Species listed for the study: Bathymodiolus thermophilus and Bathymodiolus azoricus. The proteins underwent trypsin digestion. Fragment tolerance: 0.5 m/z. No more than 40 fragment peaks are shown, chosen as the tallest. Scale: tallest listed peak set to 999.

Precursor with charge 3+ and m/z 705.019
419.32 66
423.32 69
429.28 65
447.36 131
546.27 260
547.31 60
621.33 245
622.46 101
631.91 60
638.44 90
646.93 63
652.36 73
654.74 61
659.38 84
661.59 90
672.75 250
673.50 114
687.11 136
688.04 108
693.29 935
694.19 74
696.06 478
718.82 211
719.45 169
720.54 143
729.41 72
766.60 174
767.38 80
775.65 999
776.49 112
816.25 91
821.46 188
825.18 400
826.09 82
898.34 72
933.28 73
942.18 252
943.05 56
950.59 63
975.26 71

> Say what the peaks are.
621.33 [y5]; 821.46 [y7]; 950.59 [y8]; 661.59 [y11²⁺]; 718.82 [y12²⁺]; 775.65 [y13²⁺]; 825.18 [y14²⁺]; 898.34 [y15²⁺]; 942.18 [y16²⁺]; 646.93 [b11²⁺]; 652.36 [y11-H2O²⁺]; 766.60 [y13-H2O²⁺]; 546.27 [b5-H2O]; 659.38 [b6-H2O]; 547.31 [b5-H2O 13C]; 622.46 [y5 13C]

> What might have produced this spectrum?
ETSFVIDDKQETVNFNVK
Estimated confidence: 0.99
Alternative assignments: -

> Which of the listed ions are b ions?
b11.